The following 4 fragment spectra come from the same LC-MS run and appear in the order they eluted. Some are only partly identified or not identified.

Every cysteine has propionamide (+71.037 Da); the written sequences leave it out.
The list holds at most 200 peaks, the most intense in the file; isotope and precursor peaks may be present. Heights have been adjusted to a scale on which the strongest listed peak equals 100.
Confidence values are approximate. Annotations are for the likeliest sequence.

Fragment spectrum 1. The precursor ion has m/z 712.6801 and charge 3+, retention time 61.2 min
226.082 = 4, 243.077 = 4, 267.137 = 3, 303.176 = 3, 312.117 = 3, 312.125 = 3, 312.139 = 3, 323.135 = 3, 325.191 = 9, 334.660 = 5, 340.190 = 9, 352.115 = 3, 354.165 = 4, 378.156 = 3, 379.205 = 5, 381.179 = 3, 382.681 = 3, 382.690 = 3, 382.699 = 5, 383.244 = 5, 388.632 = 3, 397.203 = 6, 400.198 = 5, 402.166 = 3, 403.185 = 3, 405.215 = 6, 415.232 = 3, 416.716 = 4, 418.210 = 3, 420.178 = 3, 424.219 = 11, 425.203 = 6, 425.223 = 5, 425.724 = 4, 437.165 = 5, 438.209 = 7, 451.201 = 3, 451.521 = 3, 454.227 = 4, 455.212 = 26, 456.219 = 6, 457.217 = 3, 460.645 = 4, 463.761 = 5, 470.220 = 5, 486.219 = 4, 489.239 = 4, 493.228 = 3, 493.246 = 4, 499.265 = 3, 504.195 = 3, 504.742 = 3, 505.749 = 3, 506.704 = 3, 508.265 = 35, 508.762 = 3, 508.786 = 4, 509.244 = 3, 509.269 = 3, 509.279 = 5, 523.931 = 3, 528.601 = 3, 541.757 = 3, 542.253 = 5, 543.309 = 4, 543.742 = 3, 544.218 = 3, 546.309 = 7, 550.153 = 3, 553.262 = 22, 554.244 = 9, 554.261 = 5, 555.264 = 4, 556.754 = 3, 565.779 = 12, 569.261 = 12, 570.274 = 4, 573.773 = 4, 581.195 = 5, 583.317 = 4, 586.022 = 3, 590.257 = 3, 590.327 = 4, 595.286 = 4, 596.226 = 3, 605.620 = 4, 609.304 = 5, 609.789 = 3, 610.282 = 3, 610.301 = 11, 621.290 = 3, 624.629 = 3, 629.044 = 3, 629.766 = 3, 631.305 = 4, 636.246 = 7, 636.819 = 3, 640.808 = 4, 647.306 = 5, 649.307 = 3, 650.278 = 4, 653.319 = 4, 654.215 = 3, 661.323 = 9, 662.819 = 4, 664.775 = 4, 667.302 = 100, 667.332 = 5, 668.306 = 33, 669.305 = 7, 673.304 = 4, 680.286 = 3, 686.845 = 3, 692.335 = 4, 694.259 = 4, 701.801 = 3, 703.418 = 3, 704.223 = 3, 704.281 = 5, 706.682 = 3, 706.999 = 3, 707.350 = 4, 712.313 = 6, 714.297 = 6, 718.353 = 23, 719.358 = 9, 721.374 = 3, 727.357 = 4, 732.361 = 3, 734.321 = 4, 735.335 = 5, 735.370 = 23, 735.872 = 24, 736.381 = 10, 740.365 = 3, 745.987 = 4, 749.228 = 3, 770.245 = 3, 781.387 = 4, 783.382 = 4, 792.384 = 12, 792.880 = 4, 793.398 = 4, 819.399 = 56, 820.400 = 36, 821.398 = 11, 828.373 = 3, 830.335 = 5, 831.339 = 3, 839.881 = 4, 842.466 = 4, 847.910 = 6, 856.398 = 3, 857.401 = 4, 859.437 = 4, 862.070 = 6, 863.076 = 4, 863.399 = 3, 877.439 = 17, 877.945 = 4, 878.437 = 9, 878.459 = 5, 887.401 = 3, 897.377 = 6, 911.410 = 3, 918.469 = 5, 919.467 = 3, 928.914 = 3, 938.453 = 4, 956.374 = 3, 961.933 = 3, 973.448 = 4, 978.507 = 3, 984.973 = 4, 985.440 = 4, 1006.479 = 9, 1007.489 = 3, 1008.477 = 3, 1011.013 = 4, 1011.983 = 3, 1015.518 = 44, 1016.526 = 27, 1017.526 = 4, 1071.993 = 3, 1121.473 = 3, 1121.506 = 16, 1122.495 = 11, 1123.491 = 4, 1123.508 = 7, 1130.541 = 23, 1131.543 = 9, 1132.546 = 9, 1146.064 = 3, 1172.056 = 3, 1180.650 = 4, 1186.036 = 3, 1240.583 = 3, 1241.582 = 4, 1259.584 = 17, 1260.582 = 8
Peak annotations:
mz,ion
383.244,y3 +VHK
546.309,y4 +Y
661.323,y5 +D
718.353,y6 +G
819.399,y7 +T
918.469,y8 +V
1015.518,y9 +P
508.265,y9(2+)
1130.541,y10 +D
565.779,y10(2+)
1259.584,y11 +E
686.845,y12(2+) +L
735.370,y13(2+) +P
792.384,y14(2+) +N
847.910,y15(2+) +E[-18.0106]
553.262,b5
667.302,b6 +N
877.439,b8 +PL
1006.479,b9 +E
1121.506,b10 +D
499.265,y9-H2O(2+)
1241.582,y11-H2O
621.290,y11-H2O(2+)
783.382,y14-H2O(2+)
312.117,b3-NH3
424.219,b4-H2O
425.203,b4-NH3
650.278,b6-NH3
859.437,b8-H2O
706.682,parent-H2O(3+)
706.999,parent-NH3(3+)
226.082,E[-18.0106]N internal
323.135,E[-18.0106]NP internal
354.165,EIE[-18.0106] internal
400.198,YVH internal
437.165,TGDY internal
454.227,NPLE internal
455.212,PLED internal
425.223,b4-H2O+i
456.219,PLED internal+i
508.762,y9(2+)+i
554.261,b5+i
668.306,b6+i
669.305,b6+2i
719.358,y6+i
735.872,y13(2+)+i
792.880,y14(2+)+i
820.400,y7+i
821.398,y7+2i
878.437,b8+i
919.467,y8+i
1007.489,b9+i
1016.526,y9+i
1017.526,y9+2i
1131.543,y10+i
1132.546,y10+2i
1260.582,y11+i
Peptide call: QAEIE[-18.0106]NPLEDPVTGDYVHK
Match confidence: moderate

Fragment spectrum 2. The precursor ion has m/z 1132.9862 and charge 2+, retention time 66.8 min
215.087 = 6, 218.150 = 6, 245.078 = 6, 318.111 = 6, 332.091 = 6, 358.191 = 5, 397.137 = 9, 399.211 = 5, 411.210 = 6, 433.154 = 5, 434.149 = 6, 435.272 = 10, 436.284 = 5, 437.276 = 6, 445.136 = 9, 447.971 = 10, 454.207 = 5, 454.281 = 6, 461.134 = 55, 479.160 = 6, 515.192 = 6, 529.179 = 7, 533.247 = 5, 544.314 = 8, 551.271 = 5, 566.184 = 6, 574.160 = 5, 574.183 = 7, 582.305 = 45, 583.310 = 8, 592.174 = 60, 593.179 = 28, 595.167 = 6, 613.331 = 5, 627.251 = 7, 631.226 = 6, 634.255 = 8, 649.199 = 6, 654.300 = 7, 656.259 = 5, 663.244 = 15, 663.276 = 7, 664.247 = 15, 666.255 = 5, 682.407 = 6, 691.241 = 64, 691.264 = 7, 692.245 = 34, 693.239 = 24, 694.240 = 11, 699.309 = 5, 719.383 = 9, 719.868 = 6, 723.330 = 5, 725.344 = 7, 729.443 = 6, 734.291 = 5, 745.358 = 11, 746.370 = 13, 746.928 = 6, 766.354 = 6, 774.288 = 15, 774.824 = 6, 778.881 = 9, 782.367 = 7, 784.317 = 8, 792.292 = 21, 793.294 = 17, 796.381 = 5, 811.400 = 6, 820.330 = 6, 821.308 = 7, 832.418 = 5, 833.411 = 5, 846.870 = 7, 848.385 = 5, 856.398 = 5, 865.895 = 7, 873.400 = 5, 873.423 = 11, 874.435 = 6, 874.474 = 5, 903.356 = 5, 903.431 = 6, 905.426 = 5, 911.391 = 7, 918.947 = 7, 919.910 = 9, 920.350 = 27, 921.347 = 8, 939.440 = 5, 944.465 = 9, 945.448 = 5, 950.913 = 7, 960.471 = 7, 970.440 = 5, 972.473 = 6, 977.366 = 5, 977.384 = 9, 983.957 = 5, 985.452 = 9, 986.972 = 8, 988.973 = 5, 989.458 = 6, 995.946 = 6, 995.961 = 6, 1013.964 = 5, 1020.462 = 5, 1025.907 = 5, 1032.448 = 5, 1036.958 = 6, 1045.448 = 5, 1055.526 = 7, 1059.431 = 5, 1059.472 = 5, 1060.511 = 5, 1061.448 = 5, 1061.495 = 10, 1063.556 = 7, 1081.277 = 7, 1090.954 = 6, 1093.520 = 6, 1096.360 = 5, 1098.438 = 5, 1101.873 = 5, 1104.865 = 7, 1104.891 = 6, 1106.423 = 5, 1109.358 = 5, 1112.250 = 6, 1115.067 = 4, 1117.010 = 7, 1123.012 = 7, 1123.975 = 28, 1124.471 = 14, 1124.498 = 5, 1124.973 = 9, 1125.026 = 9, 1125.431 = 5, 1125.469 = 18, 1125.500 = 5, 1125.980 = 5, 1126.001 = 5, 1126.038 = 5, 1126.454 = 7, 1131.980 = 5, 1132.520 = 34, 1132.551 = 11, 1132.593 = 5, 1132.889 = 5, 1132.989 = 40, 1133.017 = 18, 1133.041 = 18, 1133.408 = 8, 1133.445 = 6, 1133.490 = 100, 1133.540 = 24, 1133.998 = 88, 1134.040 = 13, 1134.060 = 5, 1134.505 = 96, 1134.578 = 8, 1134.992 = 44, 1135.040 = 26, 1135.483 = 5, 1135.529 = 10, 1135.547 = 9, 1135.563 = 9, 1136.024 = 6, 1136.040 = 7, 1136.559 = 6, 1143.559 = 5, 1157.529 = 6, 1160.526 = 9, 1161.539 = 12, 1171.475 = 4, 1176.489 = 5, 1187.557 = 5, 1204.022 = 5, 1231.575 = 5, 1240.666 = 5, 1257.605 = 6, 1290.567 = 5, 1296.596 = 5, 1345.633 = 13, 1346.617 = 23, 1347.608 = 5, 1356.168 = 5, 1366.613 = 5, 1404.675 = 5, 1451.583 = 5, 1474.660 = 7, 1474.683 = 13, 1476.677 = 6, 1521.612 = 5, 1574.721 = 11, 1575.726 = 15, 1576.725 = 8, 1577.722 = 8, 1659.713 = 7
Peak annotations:
mz,ion
435.272,y3 +FLR
582.305,y4 +M[+15.9949]
745.358,y5 +Y
873.423,y6 +Q
944.465,y7 +A
1160.526,y9 +TD
1345.633,y11 +GQ
1574.721,y13 +TQ
995.961,y17(2+)
332.091,b3 +[+27.9949]-DMG
461.134,b4 +E
592.174,b5 +M
691.241,b6 +V
792.292,b7 +T
920.350,b8 +Q
977.384,b9 +G
856.398,y6-NH3
574.160,b5-H2O
774.288,b7-H2O
663.244,a6
1123.975,parent-H2O(2+)
1132.989,parent(2+)
318.111,MGE internal
583.310,y4+i
593.179,b5+i
692.245,b6+i
793.294,b7+i
921.347,b8+i
1124.471,parent-H2O(2+)+i
1124.973,parent-H2O(2+)+2i
1125.469,parent-H2O(2+)+3i
1161.539,y9+i
1575.726,y13+i
1576.725,y13+2i
1577.722,y13+3i
Peptide call: [+27.9949]-DMGEMVTQGQTDAQYM[+15.9949]FLR
Match confidence: strong
Theoretical neutral mass: 2263.9548 Da; From protein: Spectrin beta chain, non-erythrocytic 1 (SPTBN1, Q01082)

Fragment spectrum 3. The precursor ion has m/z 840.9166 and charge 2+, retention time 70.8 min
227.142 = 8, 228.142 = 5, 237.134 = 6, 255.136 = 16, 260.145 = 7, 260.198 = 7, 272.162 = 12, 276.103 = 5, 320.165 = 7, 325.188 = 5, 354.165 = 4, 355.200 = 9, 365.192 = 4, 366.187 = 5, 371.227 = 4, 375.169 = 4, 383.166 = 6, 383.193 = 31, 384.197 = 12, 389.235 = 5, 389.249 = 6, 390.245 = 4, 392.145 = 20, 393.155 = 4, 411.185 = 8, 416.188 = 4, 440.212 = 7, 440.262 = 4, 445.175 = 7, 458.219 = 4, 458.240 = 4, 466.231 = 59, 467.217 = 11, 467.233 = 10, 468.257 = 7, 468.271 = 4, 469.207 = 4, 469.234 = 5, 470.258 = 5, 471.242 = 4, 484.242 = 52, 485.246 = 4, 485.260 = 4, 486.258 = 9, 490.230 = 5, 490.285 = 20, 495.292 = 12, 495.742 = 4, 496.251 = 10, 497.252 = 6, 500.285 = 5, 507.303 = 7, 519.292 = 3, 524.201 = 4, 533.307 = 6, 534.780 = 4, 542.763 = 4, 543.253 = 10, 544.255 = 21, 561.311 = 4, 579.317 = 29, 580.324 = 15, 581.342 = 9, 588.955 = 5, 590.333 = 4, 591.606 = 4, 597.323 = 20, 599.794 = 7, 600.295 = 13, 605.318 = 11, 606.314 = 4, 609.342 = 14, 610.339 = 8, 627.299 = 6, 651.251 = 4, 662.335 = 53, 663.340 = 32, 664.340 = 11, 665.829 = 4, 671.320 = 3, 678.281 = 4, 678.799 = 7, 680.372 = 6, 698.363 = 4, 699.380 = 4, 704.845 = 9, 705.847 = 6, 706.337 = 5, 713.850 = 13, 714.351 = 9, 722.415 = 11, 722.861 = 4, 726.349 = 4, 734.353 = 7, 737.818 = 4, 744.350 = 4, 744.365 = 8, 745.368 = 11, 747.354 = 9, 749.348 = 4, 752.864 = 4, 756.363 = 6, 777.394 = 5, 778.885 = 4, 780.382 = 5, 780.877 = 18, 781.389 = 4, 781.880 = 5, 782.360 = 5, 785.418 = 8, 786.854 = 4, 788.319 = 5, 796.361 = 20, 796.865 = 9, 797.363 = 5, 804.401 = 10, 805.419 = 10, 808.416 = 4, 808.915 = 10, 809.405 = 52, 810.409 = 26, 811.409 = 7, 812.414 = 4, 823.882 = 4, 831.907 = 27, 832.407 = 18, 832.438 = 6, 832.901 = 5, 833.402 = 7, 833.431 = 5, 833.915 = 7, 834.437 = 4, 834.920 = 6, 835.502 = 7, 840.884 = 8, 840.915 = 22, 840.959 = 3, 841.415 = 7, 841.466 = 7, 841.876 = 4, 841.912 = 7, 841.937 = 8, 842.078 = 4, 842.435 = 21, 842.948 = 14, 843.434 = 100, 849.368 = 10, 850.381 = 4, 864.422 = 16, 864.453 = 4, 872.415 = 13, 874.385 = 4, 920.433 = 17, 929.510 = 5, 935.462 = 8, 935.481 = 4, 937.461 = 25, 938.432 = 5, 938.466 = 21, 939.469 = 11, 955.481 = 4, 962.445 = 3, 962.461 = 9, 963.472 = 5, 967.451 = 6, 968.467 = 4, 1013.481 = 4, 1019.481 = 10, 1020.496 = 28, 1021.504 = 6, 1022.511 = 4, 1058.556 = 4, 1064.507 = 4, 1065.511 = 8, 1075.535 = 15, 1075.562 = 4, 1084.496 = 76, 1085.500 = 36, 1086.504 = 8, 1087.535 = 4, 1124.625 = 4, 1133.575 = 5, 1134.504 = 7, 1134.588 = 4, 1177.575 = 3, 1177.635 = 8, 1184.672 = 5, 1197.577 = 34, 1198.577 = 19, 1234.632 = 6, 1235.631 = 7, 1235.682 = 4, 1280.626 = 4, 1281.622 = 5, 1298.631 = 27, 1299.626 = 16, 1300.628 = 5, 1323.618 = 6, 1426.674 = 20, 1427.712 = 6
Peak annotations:
mz,ion
260.198,y2 +IK
389.235,y3 +E
490.285,y4 +T
605.318,y5 +D
662.335,y6 +G
809.405,y7 +F
937.461,y8 +Q
469.234,y8(2+)
744.365,b6
872.415,b7 +Q
1019.481,b8 +F
371.227,y3-H2O
920.433,y8-NH3
726.349,b6-H2O
831.907,parent-H2O(2+)
840.915,parent(2+)
663.340,y6+i
664.340,y6+2i
810.409,y7+i
811.409,y7+2i
812.414,y7+3i
832.407,parent-H2O(2+)+i
841.415,parent(2+)+i
841.912,parent(2+)+2i
938.466,y8+i
939.469,y8+2i
Peptide call: [+27.9949]-EIQTLMQFGDTEIK
Match confidence: very weak

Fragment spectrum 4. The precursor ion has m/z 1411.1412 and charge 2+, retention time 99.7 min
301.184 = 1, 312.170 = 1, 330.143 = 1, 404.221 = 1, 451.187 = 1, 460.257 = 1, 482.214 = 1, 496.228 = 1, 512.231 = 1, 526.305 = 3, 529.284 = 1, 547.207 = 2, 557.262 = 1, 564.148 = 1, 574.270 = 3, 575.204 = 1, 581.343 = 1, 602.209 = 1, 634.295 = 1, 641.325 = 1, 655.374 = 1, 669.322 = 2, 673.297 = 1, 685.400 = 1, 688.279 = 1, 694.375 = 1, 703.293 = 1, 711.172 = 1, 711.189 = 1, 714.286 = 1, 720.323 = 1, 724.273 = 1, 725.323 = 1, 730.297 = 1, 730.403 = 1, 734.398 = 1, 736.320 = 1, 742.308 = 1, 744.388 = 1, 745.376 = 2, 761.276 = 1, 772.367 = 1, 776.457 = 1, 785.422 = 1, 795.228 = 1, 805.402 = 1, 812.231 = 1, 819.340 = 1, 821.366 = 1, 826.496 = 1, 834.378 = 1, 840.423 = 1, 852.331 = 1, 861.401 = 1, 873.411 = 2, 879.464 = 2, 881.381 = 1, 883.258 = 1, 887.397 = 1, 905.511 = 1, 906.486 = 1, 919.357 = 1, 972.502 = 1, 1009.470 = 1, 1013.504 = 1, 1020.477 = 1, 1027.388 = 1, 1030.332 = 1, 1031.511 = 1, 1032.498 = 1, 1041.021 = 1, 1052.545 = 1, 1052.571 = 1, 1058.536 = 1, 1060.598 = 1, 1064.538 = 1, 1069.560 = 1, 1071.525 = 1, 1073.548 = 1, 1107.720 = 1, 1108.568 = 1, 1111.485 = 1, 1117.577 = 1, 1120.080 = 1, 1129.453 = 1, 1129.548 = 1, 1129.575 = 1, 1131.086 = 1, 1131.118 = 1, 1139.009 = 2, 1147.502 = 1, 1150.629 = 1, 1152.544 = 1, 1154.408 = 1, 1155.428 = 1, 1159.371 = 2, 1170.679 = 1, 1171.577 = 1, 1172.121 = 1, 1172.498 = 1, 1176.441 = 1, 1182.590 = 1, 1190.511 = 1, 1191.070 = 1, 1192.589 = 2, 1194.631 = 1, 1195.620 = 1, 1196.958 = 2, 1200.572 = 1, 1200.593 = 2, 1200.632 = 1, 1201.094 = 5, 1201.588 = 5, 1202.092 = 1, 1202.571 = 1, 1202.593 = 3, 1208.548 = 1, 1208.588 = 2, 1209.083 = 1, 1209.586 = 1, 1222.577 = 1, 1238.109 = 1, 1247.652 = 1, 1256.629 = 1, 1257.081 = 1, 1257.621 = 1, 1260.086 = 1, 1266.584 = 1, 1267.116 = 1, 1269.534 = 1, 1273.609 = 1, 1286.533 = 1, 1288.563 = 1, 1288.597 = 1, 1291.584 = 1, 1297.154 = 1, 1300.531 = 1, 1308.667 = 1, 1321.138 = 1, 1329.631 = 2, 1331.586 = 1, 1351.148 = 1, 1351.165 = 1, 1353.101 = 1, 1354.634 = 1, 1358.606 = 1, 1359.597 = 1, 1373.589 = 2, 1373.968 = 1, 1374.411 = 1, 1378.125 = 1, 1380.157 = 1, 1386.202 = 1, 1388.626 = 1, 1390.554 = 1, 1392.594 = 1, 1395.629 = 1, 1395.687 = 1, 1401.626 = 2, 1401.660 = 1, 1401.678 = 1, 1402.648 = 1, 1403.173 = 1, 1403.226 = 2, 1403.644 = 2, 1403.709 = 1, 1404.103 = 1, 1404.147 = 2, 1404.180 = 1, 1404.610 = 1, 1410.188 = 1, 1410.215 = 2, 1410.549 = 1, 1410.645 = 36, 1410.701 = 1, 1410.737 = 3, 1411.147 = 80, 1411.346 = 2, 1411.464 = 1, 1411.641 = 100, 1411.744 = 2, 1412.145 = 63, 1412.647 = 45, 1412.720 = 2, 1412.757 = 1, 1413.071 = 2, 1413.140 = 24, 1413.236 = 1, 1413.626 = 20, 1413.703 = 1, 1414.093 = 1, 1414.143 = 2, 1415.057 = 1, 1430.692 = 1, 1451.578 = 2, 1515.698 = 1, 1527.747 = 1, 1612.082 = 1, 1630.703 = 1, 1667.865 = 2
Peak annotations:
mz,ion
574.270,y4
744.388,y6 +GL
873.411,y7 +E
972.502,y8 +V
1200.593,y10 +N[+0.9840]L
1257.621,y11 +G
1667.865,y15
1058.536,y19(2+)
1152.544,y21(2+) +GM
1201.094,y22(2+) +P
575.204,b5
1451.578,b13
1182.590,y10-H2O
1192.589,y22-NH3(2+)
1402.648,parent-NH3(2+)
1411.147,parent(2+)
1201.588,y22(2+)+i
1202.092,y22(2+)+2i
1411.641,parent(2+)+i
1412.145,parent(2+)+2i
1412.647,parent(2+)+3i
Peptide call: MCDPGMTAFEPEALGN[+0.9840]LVEGLDFHR
Match confidence: weak

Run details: Species of origin: Homo sapiens. The sample: material: cerebral cortex; clinical group: chronic traumatic encephalopathy; extract: sarkosyl-insoluble fraction. Enzymatic digestion was performed using trypsin. Data were collected on timsTOF Pro.